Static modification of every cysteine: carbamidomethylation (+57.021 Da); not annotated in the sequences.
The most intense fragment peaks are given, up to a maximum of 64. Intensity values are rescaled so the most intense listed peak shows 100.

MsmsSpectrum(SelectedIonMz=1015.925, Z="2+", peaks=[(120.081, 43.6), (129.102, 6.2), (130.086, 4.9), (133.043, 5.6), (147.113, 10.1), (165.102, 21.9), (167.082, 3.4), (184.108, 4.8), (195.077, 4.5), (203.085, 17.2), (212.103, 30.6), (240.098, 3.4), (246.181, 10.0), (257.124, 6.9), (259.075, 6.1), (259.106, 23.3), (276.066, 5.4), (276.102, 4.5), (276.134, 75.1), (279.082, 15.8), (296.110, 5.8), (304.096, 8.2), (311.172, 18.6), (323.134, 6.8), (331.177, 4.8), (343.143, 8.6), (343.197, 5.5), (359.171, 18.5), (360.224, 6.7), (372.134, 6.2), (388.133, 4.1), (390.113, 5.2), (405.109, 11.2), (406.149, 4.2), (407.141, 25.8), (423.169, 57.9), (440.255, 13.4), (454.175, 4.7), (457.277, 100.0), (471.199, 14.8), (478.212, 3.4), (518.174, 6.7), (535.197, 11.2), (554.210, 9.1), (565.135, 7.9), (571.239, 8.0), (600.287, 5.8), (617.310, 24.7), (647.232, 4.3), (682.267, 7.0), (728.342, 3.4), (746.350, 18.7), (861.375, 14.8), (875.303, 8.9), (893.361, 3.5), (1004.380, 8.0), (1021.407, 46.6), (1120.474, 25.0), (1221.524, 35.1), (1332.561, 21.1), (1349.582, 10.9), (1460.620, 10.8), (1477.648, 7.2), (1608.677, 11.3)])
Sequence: FQM(+15.99)MQQTVCDECPNVK, high
Mods: oxidation on M3; Backbone bonds with an ion: 14 of 15; Residues whose order the peaks leave open: F1-Q2
Marked peaks: 120.08 = imm. F, 129.10 = y1-H2O, 130.09 = y1-NH3, 133.04 = imm. C(cam), 147.11 = y1, 184.11 = int(PN-CO), 212.10 = int(PN), 246.18 = y2, 257.12 = int(QQ), 259.11 = b2-NH3, 276.07 = int(CD), 276.10 = int(QM(+15.99)), 276.13 = b2, 279.08 = int(M(+15.99)M), 311.17 = int(PNV), 343.20 = y3-NH3, 359.17 = b3-CH4SO, 360.22 = y3, 372.13 = int(CPN), 405.11 = int(CDE), 407.14 = int(QM(+15.99)M), 423.17 = b3, 457.28 = y4, 471.20 = int(CPNV), 535.20 = int(QM(+15.99)MQ), 554.21 = b4, 565.14 = int(CDEC), 600.29 = y5-NH3, 617.31 = y5, 682.27 = b5, 728.34 = y6-H2O, 746.35 = y6, 861.38 = y7, 893.36 = b7-H2O, 1004.38 = y8-NH3, 1021.41 = y8, 1120.47 = y9, 1221.52 = y10, 1332.56 = y11-NH3, 1349.58 = y11, 1460.62 = y12-NH3, 1477.65 = y12, 1608.68 = y13

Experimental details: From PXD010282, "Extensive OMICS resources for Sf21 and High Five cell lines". The study's record names Spodoptera frugiperda and Trichoplusia ni. For digestion, trypsin was used. These are deconvoluted peaks, so an ion of higher charge, the precursor included, can appear at its 1+ m/z.